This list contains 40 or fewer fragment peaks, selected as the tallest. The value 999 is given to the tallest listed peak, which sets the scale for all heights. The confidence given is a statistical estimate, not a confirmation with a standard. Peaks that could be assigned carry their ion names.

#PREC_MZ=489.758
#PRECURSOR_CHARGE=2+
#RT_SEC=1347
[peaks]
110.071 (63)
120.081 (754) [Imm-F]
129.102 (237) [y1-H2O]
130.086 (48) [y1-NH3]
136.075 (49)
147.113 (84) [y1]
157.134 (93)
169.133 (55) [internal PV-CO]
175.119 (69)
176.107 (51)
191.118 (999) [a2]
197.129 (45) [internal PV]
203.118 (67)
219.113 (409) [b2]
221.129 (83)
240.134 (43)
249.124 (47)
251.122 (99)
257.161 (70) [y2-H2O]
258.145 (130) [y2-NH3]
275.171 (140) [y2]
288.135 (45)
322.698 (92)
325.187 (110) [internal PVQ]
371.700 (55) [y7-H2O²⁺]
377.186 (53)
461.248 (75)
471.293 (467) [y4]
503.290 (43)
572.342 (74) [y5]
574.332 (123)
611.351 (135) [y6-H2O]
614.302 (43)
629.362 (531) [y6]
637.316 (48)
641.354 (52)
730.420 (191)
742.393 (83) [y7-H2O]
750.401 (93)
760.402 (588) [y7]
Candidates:
  AFMGTPVQK [99%]
Modifications: none | Elemental formula: C44H71N11O12S | Calculated monoisotopic mass: 977.5004 Da | Matched intensity: 77% | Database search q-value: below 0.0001 | Protein's organism: Homo sapiens | Order taken from the database: A1-F2, P6-V7

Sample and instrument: Organism of origin: Homo sapiens. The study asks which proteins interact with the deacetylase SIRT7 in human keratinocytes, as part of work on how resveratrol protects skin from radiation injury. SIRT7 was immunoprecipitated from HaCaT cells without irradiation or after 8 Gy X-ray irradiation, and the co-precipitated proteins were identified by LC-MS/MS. Experimental condition: strain: HaCaT; material: keratinocyte cell lysate; medium: DMEM with 10% fetal bovine serum. The protein sample was treated with trypsin for digestion. The instrument was Orbitrap Fusion, and the fragmentation method was HCD.